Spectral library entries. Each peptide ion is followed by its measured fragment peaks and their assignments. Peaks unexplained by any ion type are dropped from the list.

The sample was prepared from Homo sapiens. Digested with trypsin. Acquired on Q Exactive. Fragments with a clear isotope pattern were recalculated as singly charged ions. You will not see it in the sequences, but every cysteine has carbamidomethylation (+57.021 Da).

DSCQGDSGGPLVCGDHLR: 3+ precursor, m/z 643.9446
133.043 48 Imm-C(cam)
175.071 14 a2
175.119 15 y1
183.149 4 int PL-CO
185.055 4 b2-H2O
202.082 5 int SGG
203.066 15 b2
211.144 4 int PL
212.102 2 int GGP
288.202 4 y2
289.097 16 int CQ
325.185 3 int GGPL
345.086 29 b3-H2O
363.097 10 b3
379.173 6 y6^2
425.260 21 y3
428.712 3 y7^2
540.283 4 y4
562.286 10 y10^2
590.797 11 y11^2
597.310 27 y5
634.319 15 y12^2
739.338 4 y6-H2O
740.315 5 y6-NH3
757.341 100 y6
775.362 5 y15-H2O^2
856.409 44 y7
969.482 6 y8
1066.547 44 y9
1123.577 5 y10
1267.618 4 y12
1439.668 31 y14
1550.705 28 y15-NH3
Assignment confidence: almost certain, 99%

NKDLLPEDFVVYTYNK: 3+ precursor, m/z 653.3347
136.076 59 Imm-Y
147.113 16 y1
199.108 10 int PE-CO
226.118 17 b2-NH3
227.103 12 int PE
237.123 12 int YT-CO
243.145 7 b2
244.129 17 y2-NH3
247.144 8 int FV
261.157 44 y2
263.140 9 y4^2
265.118 12 int YT
342.129 68 int PED
358.170 15 b3
379.161 8 int TYN
424.219 14 y3
471.253 11 b4
489.196 7 int PEDF
525.268 36 y4
584.342 72 b5
688.331 71 y5
787.396 100 y6
886.471 14 y7
925.476 29 b8
1072.533 13 b9
Assignment confidence: almost certain, 99%